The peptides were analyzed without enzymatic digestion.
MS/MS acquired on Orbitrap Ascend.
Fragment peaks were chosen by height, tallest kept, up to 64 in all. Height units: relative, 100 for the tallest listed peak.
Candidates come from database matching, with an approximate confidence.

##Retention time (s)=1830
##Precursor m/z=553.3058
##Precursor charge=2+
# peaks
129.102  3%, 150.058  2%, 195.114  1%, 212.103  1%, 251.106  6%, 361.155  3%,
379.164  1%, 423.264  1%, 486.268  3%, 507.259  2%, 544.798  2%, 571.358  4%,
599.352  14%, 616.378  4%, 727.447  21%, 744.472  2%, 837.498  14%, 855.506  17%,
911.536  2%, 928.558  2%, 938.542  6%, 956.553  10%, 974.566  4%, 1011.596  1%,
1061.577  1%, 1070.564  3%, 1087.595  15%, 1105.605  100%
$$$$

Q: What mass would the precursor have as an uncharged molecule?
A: The m/z less the proton mass (1.00728), all multiplied by 2, is 1104.597 Da.

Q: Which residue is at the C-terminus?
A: Methionine (M)

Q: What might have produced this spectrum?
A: RETVIKQTM (confident)

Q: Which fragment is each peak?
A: 150.058 [y1]; 251.106 [y2]; 361.155 [y3-H2O]; 379.164 [y3]; 486.268 [b4]; 507.259 [y4]; 544.798 [parent-NH3(2+)]; 571.358 [a5]; 599.352 [b5]; 727.447 [b6]; 837.498 [b7-H2O]; 855.506 [b7]; 928.558 [a8]; 938.542 [b8-H2O]; 956.553 [b8]; 1105.605 [parent]

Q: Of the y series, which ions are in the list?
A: y1, y2, y3 and y4.